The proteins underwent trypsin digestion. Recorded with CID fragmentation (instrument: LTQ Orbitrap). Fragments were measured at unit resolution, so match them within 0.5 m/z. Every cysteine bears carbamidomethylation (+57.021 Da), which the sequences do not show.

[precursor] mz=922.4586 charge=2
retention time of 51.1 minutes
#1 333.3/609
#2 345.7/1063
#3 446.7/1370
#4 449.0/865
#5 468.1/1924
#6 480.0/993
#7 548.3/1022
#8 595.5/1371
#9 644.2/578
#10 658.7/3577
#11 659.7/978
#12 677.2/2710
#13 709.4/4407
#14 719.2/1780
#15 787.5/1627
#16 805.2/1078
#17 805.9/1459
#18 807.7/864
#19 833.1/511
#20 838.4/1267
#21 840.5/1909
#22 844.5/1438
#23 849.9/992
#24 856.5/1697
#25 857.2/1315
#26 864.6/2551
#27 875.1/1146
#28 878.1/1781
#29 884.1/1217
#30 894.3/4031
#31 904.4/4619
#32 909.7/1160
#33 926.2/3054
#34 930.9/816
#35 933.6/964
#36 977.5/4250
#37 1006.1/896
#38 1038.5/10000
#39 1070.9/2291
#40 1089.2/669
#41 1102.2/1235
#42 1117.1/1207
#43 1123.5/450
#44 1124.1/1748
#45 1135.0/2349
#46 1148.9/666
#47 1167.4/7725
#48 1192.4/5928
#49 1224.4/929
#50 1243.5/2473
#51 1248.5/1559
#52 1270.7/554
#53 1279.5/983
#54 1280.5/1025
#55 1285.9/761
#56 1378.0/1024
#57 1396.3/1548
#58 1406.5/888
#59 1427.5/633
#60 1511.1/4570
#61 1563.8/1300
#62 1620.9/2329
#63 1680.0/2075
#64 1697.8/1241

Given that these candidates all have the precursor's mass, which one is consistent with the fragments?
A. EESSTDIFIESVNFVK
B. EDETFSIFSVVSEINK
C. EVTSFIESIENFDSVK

Answer C: EVTSFIESIENFDSVK. Matched b and y ion counts: 4 for A, 3 for B and 12 for C.

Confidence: 0.99
Fragment annotation: y3 at 333.3 | b6 at 677.2 | y6 at 709.4 | y7 at 838.4 | y9 at 1038.5 | y10 at 1167.4 | y11 at 1280.5 | y12 at 1427.5 | b15 at 1697.8